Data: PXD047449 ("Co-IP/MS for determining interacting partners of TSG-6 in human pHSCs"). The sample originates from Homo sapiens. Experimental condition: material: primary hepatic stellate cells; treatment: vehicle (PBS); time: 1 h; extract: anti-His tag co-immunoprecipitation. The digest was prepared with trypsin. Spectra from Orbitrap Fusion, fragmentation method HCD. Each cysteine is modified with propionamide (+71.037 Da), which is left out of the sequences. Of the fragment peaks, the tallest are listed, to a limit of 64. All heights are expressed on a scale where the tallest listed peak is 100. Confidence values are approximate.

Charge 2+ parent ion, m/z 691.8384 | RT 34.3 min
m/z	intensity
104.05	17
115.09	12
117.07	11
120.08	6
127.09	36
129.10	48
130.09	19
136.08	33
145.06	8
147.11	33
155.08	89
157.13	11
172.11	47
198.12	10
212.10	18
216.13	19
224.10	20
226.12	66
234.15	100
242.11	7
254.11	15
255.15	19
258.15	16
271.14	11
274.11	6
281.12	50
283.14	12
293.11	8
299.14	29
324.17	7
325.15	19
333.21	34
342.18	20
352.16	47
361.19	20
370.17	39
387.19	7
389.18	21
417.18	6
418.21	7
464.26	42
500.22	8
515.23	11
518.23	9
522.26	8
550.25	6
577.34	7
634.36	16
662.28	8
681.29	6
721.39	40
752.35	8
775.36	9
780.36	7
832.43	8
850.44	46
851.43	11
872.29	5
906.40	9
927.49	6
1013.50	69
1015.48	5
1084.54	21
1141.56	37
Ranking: {"SGPGAYESGIMVSK": 0.99}
Monoisotopic mass: 1381.6548 Da
Precursor mass error: +5.4 ppm
Explained intensity: 81%
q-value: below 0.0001
Source protein: Voltage-dependent calcium channel subunit alpha-2/delta-1 (CACNA2D1, P54289)
Species: Homo sapiens
Observed mass: 1381.662 Da
Identified fragments:
mz,ion
147.11,y1 +K
234.15,y2 +S
333.21,y3 +V
464.26,y4 +M
577.34,y5 +I
634.36,y6 +G
721.39,y7 +S
850.44,y8 +E
1013.50,y9 +Y
1084.54,y10 +A
1141.56,y11 +G
145.06,b2 +SG
242.11,b3 +P
299.14,b4 +G
370.17,b5 +A
662.28,b7 +YE
129.10,y1-H2O
130.09,y1-NH3
216.13,y2-H2O
832.43,y8-H2O
224.10,b3-H2O
281.12,b4-H2O
352.16,b5-H2O
515.23,b6-H2O
117.07,a2
271.14,a4
342.18,a5
127.09,internal GP-CO
155.08,internal GP
212.10,internal GPG
226.12,internal PGA
258.15,internal SGI
274.11,internal ESG
283.14,internal GPGA
293.11,internal YE
387.19,internal ESGI
389.18,internal PGAY
518.23,internal PGAYE
104.05,imm M
136.08,imm Y